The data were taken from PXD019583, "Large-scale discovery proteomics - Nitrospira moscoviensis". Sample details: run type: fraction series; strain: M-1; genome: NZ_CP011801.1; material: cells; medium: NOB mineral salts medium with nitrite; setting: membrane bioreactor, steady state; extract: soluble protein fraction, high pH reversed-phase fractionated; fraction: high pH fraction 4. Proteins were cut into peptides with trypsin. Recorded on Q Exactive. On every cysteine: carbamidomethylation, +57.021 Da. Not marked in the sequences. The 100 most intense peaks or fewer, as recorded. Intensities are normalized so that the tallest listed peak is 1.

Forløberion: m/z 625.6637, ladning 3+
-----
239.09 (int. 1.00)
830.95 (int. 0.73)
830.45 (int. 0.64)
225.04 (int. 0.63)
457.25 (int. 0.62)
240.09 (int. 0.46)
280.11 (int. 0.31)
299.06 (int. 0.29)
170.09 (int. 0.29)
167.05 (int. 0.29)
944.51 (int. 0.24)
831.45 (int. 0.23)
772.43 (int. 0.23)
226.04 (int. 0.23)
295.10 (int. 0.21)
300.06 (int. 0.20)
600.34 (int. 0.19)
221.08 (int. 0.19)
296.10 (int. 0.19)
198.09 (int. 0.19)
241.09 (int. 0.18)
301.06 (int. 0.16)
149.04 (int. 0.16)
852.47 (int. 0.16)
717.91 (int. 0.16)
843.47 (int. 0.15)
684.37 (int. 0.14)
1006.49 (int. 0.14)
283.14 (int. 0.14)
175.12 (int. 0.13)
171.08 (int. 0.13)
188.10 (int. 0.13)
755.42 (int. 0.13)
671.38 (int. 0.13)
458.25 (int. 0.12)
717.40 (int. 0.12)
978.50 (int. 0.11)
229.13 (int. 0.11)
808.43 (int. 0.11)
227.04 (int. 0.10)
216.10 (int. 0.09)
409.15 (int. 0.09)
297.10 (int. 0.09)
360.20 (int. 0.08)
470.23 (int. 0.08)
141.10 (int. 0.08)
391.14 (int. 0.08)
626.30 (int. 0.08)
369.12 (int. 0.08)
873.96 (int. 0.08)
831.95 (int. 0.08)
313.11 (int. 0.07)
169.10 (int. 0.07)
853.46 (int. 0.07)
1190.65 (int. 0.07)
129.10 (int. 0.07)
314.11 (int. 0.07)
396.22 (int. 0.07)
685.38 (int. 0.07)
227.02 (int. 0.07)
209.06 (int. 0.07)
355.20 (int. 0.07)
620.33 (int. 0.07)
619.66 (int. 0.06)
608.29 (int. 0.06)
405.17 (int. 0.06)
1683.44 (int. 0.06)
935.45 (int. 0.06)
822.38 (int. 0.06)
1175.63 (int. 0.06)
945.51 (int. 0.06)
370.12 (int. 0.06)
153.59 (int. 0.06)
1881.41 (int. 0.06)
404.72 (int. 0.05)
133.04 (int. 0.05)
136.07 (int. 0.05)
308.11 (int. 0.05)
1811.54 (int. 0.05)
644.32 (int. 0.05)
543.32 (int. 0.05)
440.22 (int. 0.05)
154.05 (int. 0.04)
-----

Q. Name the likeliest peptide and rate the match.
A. QSPESRPGIAPANLPGAGR - near certain

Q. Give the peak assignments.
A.
  175.12 y_1
  188.10 a_2
  198.09 b_2-H2O
  216.10 b_2
  229.13 y_5²⁺
  283.14 PAN internal
  360.20 y_4
  396.22 PANL internal
  440.22 y_5-NH3
  457.25 y_5
  458.25 y_5 13C
  470.23 PESR internal
  619.66 prec-H2O³⁺
  644.32 b_13-H2O²⁺
  684.37 y_7
  685.38 y_7 13C
  717.40 y_15²⁺
  755.42 y_8
  822.38 b_8-NH3
  830.45 y_17²⁺
  830.95 y_17²⁺ 13C
  831.45 y_17²⁺ 13C2
  831.95 y_17²⁺ 13C3
  852.47 y_9
  873.96 y_18²⁺
  935.45 b_9-NH3
  1006.49 b_10-NH3
  1190.65 y_13
Probably co-isolated: CFTATAGPGTLR (2+, m/z 626.31): b_2 308.11, b_3 409.15, y_5 543.32, y_6 600.34, y_7 671.38, y_8 772.43, y_9 843.47, y_10 944.51